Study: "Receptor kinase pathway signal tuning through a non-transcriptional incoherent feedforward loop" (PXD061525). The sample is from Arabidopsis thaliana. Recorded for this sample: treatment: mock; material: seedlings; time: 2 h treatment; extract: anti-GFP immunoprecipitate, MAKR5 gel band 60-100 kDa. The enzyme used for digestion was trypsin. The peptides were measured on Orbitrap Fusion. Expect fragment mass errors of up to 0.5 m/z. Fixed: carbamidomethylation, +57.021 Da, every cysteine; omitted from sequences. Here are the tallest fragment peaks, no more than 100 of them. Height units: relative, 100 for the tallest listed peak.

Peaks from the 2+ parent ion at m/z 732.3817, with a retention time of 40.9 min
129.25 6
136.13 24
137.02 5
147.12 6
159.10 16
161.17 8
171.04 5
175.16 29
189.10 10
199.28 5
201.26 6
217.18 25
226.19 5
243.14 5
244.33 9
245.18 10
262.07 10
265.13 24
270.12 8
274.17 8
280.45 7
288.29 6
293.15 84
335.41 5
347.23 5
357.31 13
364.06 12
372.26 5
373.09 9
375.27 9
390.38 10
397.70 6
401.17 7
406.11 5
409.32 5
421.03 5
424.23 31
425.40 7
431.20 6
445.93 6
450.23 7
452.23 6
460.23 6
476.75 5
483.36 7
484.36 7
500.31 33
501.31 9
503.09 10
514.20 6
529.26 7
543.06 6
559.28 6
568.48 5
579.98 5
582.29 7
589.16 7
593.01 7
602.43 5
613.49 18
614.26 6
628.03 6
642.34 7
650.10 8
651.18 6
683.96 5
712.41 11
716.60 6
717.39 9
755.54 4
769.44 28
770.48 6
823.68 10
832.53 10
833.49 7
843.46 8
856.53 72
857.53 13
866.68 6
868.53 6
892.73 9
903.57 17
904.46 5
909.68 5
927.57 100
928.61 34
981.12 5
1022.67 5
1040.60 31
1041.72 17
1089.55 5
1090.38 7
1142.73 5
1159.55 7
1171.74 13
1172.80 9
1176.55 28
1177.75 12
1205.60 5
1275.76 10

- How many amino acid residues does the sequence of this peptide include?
  The peptide is 13 residues long.

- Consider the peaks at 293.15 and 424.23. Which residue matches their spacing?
  The step is 131.08; methionine (M) has residue mass 131.04 and matches it.

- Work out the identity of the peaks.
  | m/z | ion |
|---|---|
| 927.57 | y9 |
| 293.15 | b2 |
| 856.53 | y8 |
| 928.61 | y9+i |
| 500.31 | y4 |
| 1040.60 | y10 |
| 424.23 | b3 |
| 175.16 | y1 |
| 769.44 | y7 |
| 265.13 | a2 |
| 613.49 | y5 |
| 1041.72 | y10+i |
| 1171.74 | y11 |
| 857.53 | y8+i |
| 712.41 | y6 |
| 501.31 | y4+i |
| 1172.80 | y11+i |
| 425.40 | b3+i |
| 483.36 | y4-NH3 |
| 770.48 | y7+i |
| 406.11 | b3-H2O |
| 1022.67 | y10-H2O |

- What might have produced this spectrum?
  YEMIASGVLPIDR (prob. 0.99)

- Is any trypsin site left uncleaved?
  There are none.

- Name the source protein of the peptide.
  GTPase LSG1-2 (LSG1-2, Q9SJF1), residues 373 to 385 (not unique: other genes encoding it, 2).

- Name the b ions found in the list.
  b2 and b3.

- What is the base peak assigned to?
  The annotation at m/z 927.57 is y9, which stands for the last 9 residues (ASGVLPIDR), charge 1+.